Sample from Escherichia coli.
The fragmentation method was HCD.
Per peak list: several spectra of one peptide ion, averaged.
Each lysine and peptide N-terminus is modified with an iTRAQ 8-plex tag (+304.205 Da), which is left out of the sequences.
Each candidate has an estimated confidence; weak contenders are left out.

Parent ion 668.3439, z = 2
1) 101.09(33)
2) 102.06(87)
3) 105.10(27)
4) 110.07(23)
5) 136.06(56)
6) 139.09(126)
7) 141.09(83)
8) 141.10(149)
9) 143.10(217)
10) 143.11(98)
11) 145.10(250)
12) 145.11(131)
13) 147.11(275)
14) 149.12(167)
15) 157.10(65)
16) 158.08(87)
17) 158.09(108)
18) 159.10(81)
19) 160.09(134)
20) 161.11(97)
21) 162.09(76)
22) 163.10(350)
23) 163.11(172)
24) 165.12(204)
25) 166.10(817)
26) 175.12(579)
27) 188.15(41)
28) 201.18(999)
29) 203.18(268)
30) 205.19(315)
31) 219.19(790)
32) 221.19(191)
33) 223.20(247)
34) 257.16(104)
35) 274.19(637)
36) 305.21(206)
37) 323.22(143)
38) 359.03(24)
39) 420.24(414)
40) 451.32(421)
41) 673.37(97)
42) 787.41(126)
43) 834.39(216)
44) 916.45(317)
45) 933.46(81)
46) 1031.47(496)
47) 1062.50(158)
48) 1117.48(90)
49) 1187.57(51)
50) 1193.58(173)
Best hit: DENGNVEVR
Confidence in the match: 0.99
Explained intensity: 28%
Bonds covered: 7 of 8
Order not shown by the fragments: G4-N5
Peak labels: 102.06 -> imm(E); 158.09 -> y1-NH3+; 175.12 -> y1+; 257.16 -> y2-NH3+; 274.19 -> y2+; 305.21 -> tag ion; 420.24 -> b1+; 673.37 -> y6+; 787.41 -> y7+; 834.39 -> b5+; 916.45 -> y8+; 933.46 -> b6+; 1062.50 -> b7+